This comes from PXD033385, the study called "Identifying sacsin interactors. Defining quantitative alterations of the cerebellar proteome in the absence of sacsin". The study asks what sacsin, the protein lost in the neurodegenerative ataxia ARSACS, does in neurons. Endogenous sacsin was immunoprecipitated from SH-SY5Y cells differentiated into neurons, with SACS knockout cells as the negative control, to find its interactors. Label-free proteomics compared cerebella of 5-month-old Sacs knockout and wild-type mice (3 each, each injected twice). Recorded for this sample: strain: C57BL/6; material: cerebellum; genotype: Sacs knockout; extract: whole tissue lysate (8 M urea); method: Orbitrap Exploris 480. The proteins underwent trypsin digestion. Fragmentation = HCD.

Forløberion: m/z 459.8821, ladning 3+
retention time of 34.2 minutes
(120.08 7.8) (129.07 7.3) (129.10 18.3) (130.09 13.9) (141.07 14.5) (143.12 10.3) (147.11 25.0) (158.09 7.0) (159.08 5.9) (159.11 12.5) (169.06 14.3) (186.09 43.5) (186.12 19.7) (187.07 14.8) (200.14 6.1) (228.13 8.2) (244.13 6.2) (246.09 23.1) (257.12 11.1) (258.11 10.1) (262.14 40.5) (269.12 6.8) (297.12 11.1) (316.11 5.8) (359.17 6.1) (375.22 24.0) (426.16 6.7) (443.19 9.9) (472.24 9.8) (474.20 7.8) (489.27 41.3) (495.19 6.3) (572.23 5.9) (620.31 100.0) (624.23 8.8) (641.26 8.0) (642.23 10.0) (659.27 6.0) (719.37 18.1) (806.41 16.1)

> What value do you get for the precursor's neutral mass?
Mass (neutral) 1376.624 Da, computed as (m/z − 1.00728) × 3.

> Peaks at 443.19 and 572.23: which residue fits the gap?
The peaks are 129.04 apart, matching glutamate (E) with residue mass 129.04.

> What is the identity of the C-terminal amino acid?
K = lysine.

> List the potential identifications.
ANAGEESVMNLDK [0.99]

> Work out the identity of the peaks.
[(129.07, "int AG"), (129.10, "y1-H2O"), (130.09, "y1-NH3"), (147.11, "y1"), (158.09, "a2"), (159.08, "int GE-CO"), (169.06, "b2-NH3"), (186.09, "b2"), (187.07, "int GE"), (200.14, "int NL-CO"), (228.13, "int NL"), (244.13, "y2-H2O"), (246.09, "int MN"), (257.12, "b3"), (258.11, "int AGE"), (262.14, "y2"), (297.12, "b4-NH3"), (316.11, "int GEE"), (359.17, "int MNL"), (375.22, "y3"), (426.16, "b5-NH3"), (443.19, "b5"), (472.24, "y4-NH3"), (474.20, "int MNLD"), (489.27, "y4"), (572.23, "b6"), (620.31, "y5"), (641.26, "b7-H2O"), (642.23, "b7-NH3"), (659.27, "b7"), (719.37, "y6"), (806.41, "y7")]